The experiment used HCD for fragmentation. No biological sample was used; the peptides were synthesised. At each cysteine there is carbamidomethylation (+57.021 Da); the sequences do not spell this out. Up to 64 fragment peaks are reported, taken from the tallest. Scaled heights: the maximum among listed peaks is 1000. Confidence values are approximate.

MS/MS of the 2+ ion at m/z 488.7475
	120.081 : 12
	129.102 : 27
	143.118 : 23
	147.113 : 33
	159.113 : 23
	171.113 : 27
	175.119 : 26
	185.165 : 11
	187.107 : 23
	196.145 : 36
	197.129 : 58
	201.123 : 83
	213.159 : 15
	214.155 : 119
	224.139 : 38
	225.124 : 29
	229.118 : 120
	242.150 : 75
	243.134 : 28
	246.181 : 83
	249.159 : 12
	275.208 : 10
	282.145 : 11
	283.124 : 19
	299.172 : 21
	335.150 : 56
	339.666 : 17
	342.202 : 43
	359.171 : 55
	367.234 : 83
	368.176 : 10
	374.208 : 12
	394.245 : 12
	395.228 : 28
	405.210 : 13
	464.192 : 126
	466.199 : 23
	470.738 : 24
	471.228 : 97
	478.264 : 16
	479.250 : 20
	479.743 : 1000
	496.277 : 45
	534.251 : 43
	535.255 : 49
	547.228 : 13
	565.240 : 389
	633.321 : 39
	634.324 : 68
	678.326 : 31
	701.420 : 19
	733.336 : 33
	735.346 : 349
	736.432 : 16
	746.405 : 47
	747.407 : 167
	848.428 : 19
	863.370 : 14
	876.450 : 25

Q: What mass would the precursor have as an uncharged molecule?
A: 975.480 Da, obtained as 2 × (m/z − 1.00728).

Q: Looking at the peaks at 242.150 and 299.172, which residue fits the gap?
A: Here the gap is 57.022, a match for glycine (G) with its residue mass of 57.021.

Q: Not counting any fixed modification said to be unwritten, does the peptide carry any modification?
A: Negative.

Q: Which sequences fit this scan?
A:
1) QLGLTECR, probability 99%

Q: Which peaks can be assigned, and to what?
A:
- y1, 175.119
- y2, 335.150
- y3, 464.192
- y4, 565.240
- y4^2+, 283.124
- y5, 678.326
- y5^2+, 339.666
- y6, 735.346
- y6^2+, 368.176
- y7, 848.428
- b2, 242.150
- b3, 299.172
- y4-H2O, 547.228
- y6-H2O^2+, 359.171
- b2-H2O, 224.139
- b2-NH3, 225.124
- b3-NH3, 282.145
- b4-H2O, 394.245
- b4-NH3, 395.228
- b5-NH3, 496.277
- a2, 214.155
- parent-H2O^2+, 479.743
- int(LG-CO), 143.118
- int(LG), 171.113
Another precursor seems to contribute: VELVEETR (2+), giving b2 229.118, b3 342.202, y3 405.210, y4 534.251, y5 633.321, y6 746.405